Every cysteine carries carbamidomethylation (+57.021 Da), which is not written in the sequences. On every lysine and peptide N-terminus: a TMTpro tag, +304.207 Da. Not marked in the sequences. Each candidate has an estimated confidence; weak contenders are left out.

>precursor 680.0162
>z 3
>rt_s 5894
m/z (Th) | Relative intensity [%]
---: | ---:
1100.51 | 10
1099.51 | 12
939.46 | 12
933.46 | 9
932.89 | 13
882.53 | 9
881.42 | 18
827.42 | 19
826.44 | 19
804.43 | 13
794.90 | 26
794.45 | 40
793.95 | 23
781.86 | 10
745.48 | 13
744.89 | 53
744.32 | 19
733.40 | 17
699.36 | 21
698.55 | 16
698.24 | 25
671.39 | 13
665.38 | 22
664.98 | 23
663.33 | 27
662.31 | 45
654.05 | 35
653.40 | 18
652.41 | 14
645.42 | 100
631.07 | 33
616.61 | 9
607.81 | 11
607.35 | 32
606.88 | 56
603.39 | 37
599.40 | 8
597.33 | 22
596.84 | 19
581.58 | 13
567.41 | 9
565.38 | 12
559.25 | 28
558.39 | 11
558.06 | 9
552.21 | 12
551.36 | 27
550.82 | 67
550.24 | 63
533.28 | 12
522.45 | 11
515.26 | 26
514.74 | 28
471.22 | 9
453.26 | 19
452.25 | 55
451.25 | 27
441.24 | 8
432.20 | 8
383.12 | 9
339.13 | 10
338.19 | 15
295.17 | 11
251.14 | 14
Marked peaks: y2 +YR (338.19) | y3 +N (452.25) | y5 +FV (698.24) | y6 +Q (826.44) | y7 +L (939.46) | b5 (881.42) | b7 +FA (1099.51) | b7++ (550.24) | b8++ +L (606.88) | b10++ +QF (744.32) | b11++ +V (793.95) | y4-H2O (533.28) | y3 13C (453.26) | b5 13C (882.53) | b7 13C (1100.51)
Proposed peptide: GQDFEFALQFVNYR
Confidence in the match: very likely
Modifications: only the fixed ones | Chemical formula: C89[13C]7H137N21[15N]2O26 | Backbone bonds with an ion: 7 of 13

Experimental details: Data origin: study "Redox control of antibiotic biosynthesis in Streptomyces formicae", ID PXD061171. The sample is from Streptomyces formicae. Conditions of this sample: material: whole-cell biomass; medium: SFM agar; time: 5 days growth. For digestion, trypsin was used. Mass spectrometer: Orbitrap Eclipse. Fragmentation method: CID. Fragment tolerance: 0.5 m/z.